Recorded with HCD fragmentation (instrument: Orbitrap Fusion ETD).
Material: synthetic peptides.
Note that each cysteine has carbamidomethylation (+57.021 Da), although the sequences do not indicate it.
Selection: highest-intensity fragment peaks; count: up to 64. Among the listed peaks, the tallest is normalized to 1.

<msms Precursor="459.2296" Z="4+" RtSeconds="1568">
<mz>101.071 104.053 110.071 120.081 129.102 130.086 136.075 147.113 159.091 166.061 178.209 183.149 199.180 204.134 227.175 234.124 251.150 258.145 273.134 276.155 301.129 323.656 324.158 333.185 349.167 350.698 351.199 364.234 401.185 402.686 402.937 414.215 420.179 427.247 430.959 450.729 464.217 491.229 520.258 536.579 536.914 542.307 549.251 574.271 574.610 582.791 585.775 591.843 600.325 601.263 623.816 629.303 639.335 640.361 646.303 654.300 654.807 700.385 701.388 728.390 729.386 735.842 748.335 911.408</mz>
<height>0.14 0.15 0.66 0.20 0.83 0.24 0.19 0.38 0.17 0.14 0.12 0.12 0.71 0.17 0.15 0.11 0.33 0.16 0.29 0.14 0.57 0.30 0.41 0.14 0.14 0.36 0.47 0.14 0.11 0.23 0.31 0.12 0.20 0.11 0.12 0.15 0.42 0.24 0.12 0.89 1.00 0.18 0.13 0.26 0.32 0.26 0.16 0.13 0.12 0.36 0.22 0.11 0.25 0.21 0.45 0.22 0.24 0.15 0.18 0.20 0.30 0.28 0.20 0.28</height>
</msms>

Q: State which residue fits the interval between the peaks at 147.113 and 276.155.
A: Taking the difference yields 129.042, in agreement with glutamate (E), residue mass 129.043.

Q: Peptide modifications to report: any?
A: No, none to report.

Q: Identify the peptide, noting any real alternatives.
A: LLHYHMKYFHGMEK
Probability: 0.99
Not ruled out: n/a

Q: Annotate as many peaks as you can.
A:
104.053,imm M
110.071,imm H
120.081,imm F
129.102,y1-H2O
130.086,y1-NH3
136.075,imm Y
147.113,y1
199.180,a2
227.175,b2
258.145,y2-H2O
276.155,y2
364.234,b3
402.686,y12^4
402.937,y12^4 isotope
414.215,internal LHY
430.959,y13^4
464.217,y4
520.258,y8^2
536.579,y12^3
536.914,y12^3 isotope
574.271,y13^3
574.610,y13^3 isotope
585.775,y9^2
654.300,y10^2
654.807,y10^2 isotope
735.842,y11^2
911.408,y7